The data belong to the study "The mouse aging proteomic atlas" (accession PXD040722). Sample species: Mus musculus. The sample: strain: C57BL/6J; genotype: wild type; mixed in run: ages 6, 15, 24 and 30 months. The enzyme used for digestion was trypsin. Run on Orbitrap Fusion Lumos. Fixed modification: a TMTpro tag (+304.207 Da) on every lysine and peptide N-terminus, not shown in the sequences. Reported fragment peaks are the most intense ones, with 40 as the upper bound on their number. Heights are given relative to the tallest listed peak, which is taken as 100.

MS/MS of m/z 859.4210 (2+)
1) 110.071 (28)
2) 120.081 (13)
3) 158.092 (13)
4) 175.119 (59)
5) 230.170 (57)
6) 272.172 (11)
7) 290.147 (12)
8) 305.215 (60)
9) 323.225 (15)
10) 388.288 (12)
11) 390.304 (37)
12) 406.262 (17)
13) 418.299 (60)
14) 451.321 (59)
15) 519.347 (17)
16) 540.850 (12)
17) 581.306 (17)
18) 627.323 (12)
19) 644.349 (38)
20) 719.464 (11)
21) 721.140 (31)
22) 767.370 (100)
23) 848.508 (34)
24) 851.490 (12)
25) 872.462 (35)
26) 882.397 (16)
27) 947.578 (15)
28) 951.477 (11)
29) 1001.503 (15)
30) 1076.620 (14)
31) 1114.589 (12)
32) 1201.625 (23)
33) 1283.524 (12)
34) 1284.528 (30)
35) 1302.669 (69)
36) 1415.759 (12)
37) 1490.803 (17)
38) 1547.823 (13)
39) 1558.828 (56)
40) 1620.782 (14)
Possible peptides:
- LW(diox)AEDGEFTSAR [uncertain]
Observed mass: 1716.827 Da
Peak annotations: 175.119 y1, 581.306 y5, 767.370 y7, 882.397 y8, 418.299 b1, 951.477 b5, 158.092 y1-NH3, 1283.524 y11-NH3, 390.304 a1, 120.081 Imm-F, 305.215 cleaved tag